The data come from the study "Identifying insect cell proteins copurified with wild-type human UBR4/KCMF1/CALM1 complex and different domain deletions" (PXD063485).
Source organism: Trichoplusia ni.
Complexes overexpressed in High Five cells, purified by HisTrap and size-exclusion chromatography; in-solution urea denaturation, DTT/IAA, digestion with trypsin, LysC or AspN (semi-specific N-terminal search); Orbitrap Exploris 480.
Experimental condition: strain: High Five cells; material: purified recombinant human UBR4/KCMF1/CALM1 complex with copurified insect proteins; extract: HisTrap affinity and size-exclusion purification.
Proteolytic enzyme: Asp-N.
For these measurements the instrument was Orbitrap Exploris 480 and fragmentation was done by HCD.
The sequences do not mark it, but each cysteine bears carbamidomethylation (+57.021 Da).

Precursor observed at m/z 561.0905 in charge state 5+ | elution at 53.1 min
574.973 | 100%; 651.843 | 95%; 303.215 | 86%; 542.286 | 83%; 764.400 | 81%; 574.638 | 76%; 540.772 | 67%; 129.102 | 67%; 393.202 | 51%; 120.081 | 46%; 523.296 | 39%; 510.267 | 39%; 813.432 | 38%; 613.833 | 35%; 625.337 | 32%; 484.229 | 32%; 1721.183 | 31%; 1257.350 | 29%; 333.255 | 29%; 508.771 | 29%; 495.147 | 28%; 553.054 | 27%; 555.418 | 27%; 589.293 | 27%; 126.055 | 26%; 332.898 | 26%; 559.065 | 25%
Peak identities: y15^3 isotope (574.973), y11^2 (651.843), y2 (303.215), y14^3 (542.286), y13^2 (764.400), y15^3 (574.638), b8^2 (540.772), b9^3 (393.202), imm(F) (120.081), b7^2 (484.229), b9^2 (589.293)
Candidates:
1) DM[Oxidation]CRFKLLPPPQPDRSVSDKDKR: 90%
Mods: oxidation on M2
Molecular formula: C119H197N37O37S2
Calculated monoisotopic mass: 2800.4113 Da
Backbone bonds with an ion: 6 of 22
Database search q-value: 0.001
Organism: Trichoplusia ni
Order taken from the database: D1-L7, P11-Q12, P13-D21, K22-R23